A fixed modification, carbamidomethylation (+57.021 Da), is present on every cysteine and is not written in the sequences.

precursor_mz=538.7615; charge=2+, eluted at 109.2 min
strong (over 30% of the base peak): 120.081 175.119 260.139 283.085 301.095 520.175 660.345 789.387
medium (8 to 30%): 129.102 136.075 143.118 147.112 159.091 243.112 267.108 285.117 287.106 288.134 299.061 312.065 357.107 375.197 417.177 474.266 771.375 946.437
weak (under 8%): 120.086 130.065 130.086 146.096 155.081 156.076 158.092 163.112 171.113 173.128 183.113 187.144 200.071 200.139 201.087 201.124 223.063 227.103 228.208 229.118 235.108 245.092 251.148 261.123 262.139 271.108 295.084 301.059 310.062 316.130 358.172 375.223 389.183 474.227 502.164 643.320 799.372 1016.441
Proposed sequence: [Delta:H(2)C(2)]-NFEWVAER
How sure: 0.80
Neutral mass: 1075.508 Da
Fragment ions: immonium F = 120.08 | internal-VA-CO = 143.12 | y1-NH3 = 158.09 | immonium W = 159.09 | internal-VA = 171.11 | y1 = 175.12 | internal-AE = 201.09 | a2 = 260.14 | b2-NH3 = 271.11 | b2 = 288.13 | internal-EW = 316.13 | y3-NH3 = 358.17 | y3 = 375.20 | a3 = 389.18 | b3 = 417.18 | y4 = 474.27 | y5-NH3 = 643.32 | y5 = 660.35 | y6-H2O = 771.38 | y6 = 789.39

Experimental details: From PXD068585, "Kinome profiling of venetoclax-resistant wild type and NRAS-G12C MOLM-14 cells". Taxonomy: Homo sapiens. Sample details: strain: MOLM-14; material: cells; genotype: NRAS G12C; extract: multiplexed kinase inhibitor bead enrichment. Protease: trypsin. Fragmentation: HCD; instrument: Q Exactive HF.